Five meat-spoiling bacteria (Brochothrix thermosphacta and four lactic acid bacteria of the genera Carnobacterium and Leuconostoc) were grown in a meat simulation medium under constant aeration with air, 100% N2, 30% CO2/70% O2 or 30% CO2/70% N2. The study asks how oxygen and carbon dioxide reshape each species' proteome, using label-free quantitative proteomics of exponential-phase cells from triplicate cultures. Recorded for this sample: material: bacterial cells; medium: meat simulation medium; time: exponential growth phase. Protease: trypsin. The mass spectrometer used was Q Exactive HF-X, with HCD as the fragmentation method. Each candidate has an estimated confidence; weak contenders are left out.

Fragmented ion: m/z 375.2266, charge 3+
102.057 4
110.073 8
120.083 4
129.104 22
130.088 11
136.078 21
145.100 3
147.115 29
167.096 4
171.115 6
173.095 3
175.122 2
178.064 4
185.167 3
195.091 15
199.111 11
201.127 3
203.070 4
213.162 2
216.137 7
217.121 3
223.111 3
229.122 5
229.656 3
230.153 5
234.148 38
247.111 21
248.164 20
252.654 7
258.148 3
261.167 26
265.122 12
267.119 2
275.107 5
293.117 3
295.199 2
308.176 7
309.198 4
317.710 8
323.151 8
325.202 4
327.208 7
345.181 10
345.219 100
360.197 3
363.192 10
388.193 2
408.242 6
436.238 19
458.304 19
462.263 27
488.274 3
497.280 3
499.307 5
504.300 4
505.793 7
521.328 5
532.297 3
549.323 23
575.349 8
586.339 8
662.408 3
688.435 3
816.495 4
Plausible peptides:
* LGHQIIVESK, probability 99%
Mods: none
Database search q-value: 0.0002
From protein: histidine kinase (CKN69_08245, A0A2R7ZZ88)
Measured neutral mass: 1122.658 Da
Residues the ladder does not order: none
Matched peaks: 147.115 y1 | 234.148 y2 | 363.192 y3 | 462.263 y4 | 575.349 y5 | 688.435 y6 | 816.495 y7 | 505.793 y9++ | 171.115 b2 | 308.176 b3 | 436.238 b4 | 549.323 b5 | 662.408 b6 | 129.104 y1-H2O | 130.088 y1-NH3 | 216.137 y2-H2O | 217.121 y2-NH3 | 345.181 y3-H2O | 173.095 y3-H2O++ | 497.280 y9-NH3++ | 532.297 b5-NH3 | 408.242 a4 | 521.328 a5 | 323.151 int. GHQ | 102.057 immonium E | 110.073 immonium H